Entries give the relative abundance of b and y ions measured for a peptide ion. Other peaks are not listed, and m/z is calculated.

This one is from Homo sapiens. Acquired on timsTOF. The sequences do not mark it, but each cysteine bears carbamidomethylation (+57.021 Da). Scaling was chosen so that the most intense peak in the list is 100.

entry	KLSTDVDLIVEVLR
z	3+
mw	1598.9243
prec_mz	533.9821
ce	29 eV
* 288.203:57 [y_2]
* 387.271:32 [y_3]
* 516.314:17 [y_4]
* 545.293:16 [b_5]
* 615.382:100 [y_5]
* 644.361:44 [b_6]
* 728.466:46 [y_6]
* 759.388:23 [b_7]
* 841.551:11 [y_7]
* 872.472:17 [b_8]
* 985.556:17 [b_9]
END

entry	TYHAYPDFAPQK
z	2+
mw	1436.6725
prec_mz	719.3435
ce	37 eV
* 372.224:100 [y_3]
* 402.177:61 [b_3]
* 443.261:31 [y_4]
* 473.214:85 [b_4]
* 590.330:7 [y_5]
* 636.278:45 [b_5]
* 802.409:31 [y_7]
* 965.473:53 [y_8]
END

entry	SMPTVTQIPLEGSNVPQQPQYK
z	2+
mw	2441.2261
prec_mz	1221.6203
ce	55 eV
* 417.180:65 [b_4]
* 516.249:45 [b_5]
* 535.287:41 [y_4]
* 617.296:100 [b_6]
* 663.346:27 [y_5]
* 745.355:8 [b_7]
* 858.439:68 [b_8]
* 888.457:24 [y_7]
* 987.526:43 [y_8]
* 1101.569:12 [y_9]
* 1245.622:7 [y_11]
* 1455.715:26 [b_14]
END

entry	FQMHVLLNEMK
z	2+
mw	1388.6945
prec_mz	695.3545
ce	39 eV
* 276.134:83 [b_2]
* 407.196:60 [y_3]
* 521.239:82 [y_4]
* 544.234:52 [b_4]
* 634.323:54 [y_5]
* 643.302:82 [b_5]
* 747.407:30 [y_6]
* 756.386:100 [b_6]
* 846.475:33 [y_7]
* 869.470:55 [b_7]
* 983.513:96 [b_8]
* 983.534:10 [y_8]
* 1114.575:49 [y_9]
END

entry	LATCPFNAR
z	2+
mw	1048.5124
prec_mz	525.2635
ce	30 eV
* 246.156:5 [y_2]
* 286.176:17 [b_3]
* 360.199:11 [y_3]
* 446.207:18 [b_4]
* 507.267:11 [y_4]
* 543.260:16 [b_5]
* 604.320:100 [y_5]
* 764.351:20 [y_6]
* 865.398:22 [y_7]
* 936.436:9 [y_8]
END

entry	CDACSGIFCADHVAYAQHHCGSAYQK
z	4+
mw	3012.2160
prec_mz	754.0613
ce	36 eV
* 347.102:91 [b_3]
* 507.133:87 [b_4]
* 594.165:99 [b_5]
* 653.325:23 [y_6]
* 813.356:91 [y_7]
* 950.415:100 [y_8]
END

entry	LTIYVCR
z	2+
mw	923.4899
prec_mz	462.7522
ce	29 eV
* 328.223:38 [b_3]
* 335.150:28 [y_2]
* 434.218:45 [y_3]
* 597.281:100 [y_4]
* 710.365:85 [y_5]
* 811.413:51 [y_6]
END

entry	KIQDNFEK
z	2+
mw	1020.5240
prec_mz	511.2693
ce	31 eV
* 370.245:25 [b_3]
* 423.224:100 [y_3]
* 485.272:49 [b_4]
* 537.267:63 [y_4]
* 599.315:47 [b_5]
* 652.294:60 [y_5]
* 746.383:65 [b_6]
* 780.352:89 [y_6]
* 875.426:14 [b_7]
* 893.436:64 [y_7]
END

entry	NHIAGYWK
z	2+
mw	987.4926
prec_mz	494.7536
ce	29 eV
* 252.109:50 [b_2]
* 333.192:44 [y_2]
* 365.193:5 [b_3]
* 436.230:28 [b_4]
* 493.252:67 [b_5]
* 496.255:27 [y_3]
* 553.277:18 [y_4]
* 624.314:100 [y_5]
* 656.315:58 [b_6]
* 737.398:44 [y_6]
* 842.394:33 [b_7]
* 874.457:17 [y_7]
END

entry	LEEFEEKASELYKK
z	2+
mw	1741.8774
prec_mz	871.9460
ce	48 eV
* 438.271:100 [y_3]
* 551.355:66 [y_4]
* 767.430:32 [y_6]
* 1192.537:49 [b_10]
* 1305.621:19 [b_11]
END

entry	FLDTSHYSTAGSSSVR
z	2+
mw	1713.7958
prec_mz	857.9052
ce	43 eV
* 376.187:69 [b_3]
* 477.234:93 [b_4]
* 535.283:87 [y_5]
* 592.305:97 [y_6]
* 663.342:100 [y_7]
* 701.325:85 [b_6]
* 764.390:12 [y_8]
* 851.422:54 [y_9]
* 864.389:64 [b_7]
* 951.421:63 [b_8]
* 1014.485:89 [y_10]
* 1151.544:54 [y_11]
END